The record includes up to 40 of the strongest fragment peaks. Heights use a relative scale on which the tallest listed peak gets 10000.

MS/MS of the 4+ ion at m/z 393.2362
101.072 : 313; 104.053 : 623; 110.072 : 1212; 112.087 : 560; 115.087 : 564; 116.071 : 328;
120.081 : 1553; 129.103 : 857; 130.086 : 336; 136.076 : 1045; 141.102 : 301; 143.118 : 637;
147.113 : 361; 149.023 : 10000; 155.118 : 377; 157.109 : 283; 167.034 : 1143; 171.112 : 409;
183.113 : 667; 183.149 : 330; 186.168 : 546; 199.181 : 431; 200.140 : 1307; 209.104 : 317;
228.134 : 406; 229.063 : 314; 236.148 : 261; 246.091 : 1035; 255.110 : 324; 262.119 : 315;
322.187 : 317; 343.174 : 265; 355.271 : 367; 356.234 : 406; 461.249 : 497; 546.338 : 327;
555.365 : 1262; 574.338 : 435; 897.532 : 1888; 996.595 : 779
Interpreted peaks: {"112.087": "imm(R-NH3)", "120.081": "b3-H2O(2+)", "157.109": "y1-H2O", "183.113": "b2-NH3", "200.140": "b2", "262.119": "internal-GFG", "343.174": "internal-ADR", "356.234": "y6(2+)", "461.249": "b5", "546.338": "y10-H2O(2+)", "555.365": "y5", "574.338": "b6", "897.532": "y8", "996.595": "y9"}
Peptide: KAGFGLVADRPLIGR
Confidence: probable, 90%
Alternative assignments: none
Mods: none; Chemical formula: C71H120N22O18; Bonds covered: 6 of 14; Protein match: NADH dehydrogenase-like protein YutJ (yutJ, O32117); Position in protein: 323-337; Precursor neutral mass: 1568.916 Da

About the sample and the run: The analysed material came from Bacillus subtilis subsp. subtilis str. 168. Sample conditions: strain: 168. Protease: trypsin. MS used: Q Exactive.